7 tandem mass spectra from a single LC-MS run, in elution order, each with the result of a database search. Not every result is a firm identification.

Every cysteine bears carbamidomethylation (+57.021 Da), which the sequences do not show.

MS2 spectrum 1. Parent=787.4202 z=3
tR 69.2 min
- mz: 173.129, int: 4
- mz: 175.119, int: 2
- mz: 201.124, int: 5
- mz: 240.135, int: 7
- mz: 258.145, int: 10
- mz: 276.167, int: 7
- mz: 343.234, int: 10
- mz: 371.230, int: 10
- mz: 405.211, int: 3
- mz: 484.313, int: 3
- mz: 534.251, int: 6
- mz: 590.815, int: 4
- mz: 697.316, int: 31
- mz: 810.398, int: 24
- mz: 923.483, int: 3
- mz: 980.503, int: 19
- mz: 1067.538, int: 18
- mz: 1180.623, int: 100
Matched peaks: b10 at 1180.623 | y2 at 276.167 | int. SI at 201.124 | int. SI-CO at 173.129 | b10^2 at 590.815 | y1 at 175.119
Rank 1: (-17.03)-QIKLQIWDTAGQESFRSITR, possible, 60% or other, possible, 40%

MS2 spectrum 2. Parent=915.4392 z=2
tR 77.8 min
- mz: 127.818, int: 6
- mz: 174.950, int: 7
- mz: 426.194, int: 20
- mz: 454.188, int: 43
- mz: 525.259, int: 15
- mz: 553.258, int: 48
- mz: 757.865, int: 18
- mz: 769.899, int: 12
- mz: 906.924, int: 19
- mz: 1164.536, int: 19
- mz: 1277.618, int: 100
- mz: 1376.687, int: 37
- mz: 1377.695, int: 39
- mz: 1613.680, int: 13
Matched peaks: y11 at 1277.618 | b5 at 553.258 | b4 at 454.188 | y12 iso1 at 1377.695 | y12 at 1376.687 | a4 at 426.194 | y10 at 1164.536 | p-NH3^2 at 906.924 | y9^2 at 525.259
Rank 1: MANHVLDNSGEWSLTR, probable, 90%

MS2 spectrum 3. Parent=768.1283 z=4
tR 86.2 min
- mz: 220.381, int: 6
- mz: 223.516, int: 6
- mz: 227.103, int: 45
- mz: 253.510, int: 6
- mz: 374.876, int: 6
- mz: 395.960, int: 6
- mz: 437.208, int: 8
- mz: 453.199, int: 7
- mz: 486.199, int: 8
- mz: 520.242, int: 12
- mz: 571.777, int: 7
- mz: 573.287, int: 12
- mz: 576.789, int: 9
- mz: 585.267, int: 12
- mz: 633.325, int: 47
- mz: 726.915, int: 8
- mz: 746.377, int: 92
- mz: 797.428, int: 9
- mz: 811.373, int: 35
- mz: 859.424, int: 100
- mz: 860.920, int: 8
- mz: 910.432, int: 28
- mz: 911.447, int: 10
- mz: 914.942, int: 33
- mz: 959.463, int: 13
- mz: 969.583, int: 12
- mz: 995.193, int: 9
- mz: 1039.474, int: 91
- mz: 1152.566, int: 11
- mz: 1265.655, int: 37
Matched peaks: y14^2 at 859.424 | y12^2 at 746.377 | b9 at 1039.474 | y10^2 at 633.325 | int. EP at 227.103 | y10 at 1265.655 | b7 at 811.373 | y15-H2O^2 at 914.942 | b8 at 910.432 | y16^2 at 959.463 | y14^3 at 573.287 | b5 at 585.267 | b10 at 1152.566 | y6 at 797.428 | int. PVCE at 486.199 | int. EPEP at 453.199
Rank 1: VPVCEPEVELAEPEPEPELEHVREEK, probable, 85% or other, unlikely, 15%

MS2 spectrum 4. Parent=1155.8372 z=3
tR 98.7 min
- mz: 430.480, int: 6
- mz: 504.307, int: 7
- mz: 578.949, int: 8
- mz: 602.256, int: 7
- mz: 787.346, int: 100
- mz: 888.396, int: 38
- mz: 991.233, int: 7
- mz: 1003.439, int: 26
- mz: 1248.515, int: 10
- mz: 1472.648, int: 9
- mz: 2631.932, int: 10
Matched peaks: y7 at 787.346 | y8 at 888.396 | y9 at 1003.439 | y11 at 1248.515 | b13 at 1472.648
Rank 1: AVSDWIDEQEKGNSELSEAENMDTPPDDESK, possible, 60% or other, possible, 40%

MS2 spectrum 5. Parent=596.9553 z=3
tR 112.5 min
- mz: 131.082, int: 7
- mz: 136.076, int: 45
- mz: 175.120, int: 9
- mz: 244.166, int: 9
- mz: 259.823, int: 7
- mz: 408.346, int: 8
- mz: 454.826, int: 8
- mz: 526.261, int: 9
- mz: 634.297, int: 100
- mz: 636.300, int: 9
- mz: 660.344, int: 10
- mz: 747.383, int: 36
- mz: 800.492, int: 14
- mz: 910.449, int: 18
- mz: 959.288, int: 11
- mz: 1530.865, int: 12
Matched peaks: y5 at 634.297 | immonium Y at 136.076 | y6 at 747.383 | y7 at 910.449 | y1 at 175.120
Rank 1: YNCTIVQYIGELCR, probable, 90%

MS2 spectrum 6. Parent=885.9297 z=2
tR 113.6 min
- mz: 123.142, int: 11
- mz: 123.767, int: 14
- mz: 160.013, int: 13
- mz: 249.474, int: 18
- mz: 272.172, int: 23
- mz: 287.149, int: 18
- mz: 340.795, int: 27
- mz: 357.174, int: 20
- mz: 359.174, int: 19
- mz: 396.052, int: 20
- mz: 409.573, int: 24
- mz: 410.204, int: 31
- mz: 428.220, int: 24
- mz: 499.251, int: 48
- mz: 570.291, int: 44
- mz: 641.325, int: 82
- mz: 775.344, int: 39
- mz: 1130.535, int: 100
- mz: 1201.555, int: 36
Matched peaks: y12 at 1130.535 | b8 at 641.325 | b6 at 499.251 | b7 at 570.291 | y7 at 775.344 | y13 at 1201.555 | b5-H2O at 410.204 | b5 at 428.220 | y2 at 272.172 | b4 at 357.174
Rank 1: (+42.01)-AAATAAAAAAAAAGEGMEPR, probable, 90%

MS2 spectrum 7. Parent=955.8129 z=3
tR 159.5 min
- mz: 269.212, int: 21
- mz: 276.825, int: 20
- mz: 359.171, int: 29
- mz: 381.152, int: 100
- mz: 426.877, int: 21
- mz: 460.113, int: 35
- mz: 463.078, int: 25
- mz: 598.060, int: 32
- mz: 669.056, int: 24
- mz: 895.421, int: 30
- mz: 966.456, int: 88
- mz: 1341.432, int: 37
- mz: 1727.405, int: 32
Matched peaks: y17^2 at 966.456 | b3 at 359.171
Rank 1: MINVYLSLFSQGAESITTYTFNTHK, possible, 60% or other, possible, 40%

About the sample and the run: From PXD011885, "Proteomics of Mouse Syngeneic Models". The sample is from Mus musculus. The sample: strain: F9; tumor type: teratocarcinoma; extract: membrane-enriched fraction. The sample was digested using trypsin. Instrument = Q Exactive; fragmentation = HCD.